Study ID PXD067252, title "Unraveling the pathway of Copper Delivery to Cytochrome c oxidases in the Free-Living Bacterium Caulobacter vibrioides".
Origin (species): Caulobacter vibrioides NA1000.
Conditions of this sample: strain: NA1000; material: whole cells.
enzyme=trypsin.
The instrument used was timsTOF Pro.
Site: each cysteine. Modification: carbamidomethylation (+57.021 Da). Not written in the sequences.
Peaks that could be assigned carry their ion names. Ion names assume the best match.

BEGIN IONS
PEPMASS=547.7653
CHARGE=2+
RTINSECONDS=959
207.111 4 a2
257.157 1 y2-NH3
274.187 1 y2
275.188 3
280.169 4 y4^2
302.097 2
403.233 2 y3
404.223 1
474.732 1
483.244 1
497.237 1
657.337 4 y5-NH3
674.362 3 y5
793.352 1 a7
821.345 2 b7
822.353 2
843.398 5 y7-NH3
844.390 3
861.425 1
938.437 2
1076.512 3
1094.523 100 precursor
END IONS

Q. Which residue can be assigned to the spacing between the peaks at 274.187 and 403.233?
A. It works out to 129.046, which fits glutamate (E) (residue mass 129.043).

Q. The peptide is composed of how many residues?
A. Peptide length = 9 residues.

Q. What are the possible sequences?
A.
#1 SFGEDREVR | very strong, 99%

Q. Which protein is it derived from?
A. TonB dependent receptor (CCNA_03615, A0A0H3CDK2), residues 240 to 248.